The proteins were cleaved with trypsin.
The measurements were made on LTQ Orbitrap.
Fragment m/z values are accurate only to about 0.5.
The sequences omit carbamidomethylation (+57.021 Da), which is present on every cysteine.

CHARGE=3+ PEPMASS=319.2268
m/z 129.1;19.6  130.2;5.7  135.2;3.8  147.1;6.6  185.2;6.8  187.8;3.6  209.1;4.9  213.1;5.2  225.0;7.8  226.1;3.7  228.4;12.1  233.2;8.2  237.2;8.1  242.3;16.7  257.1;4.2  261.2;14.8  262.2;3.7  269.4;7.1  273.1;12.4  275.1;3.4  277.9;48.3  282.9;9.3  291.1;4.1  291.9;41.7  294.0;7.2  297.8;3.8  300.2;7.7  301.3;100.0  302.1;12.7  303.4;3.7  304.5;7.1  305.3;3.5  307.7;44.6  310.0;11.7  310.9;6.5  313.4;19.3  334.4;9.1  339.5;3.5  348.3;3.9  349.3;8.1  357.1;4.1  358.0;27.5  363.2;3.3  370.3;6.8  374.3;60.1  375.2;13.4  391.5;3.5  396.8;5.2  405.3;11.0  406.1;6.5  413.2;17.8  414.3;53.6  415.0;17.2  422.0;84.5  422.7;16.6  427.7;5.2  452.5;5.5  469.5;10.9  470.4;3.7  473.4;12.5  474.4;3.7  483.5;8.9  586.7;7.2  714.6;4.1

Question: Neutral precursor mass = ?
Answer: A neutral mass of 954.659 Da follows from (m/z − 1.00728) × 3.

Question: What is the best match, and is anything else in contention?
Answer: LKKLVLNK (prob. 0.99)

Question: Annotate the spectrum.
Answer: y7²⁺ (422.0) | y3 (374.3) | b5²⁺ (291.9) | y6²⁺ (358.0) | p-H2O³⁺ (313.4) | b2 or b4²⁺ (242.3) | y2 (261.2) | y3+i (375.2) | y4 (473.4) | b7²⁺ (405.3) | b5-H2O²⁺ (282.9) | b4 (483.5) | y4²⁺ (237.2) | y5²⁺ (294.0) | b3 (370.3) | y1 (147.1) | y6 (714.6) | y4+i (474.4)

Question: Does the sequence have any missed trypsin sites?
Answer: After K2 and K3; 2 in total.

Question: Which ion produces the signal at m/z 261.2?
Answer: m/z 261.2 is identified as y2, representing the last 2 residues (NK), charge 1+.

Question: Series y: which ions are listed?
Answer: y1, y2, y3, y4, y5, y6 and y7.

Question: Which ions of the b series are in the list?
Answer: b3, b4, b5 and b7.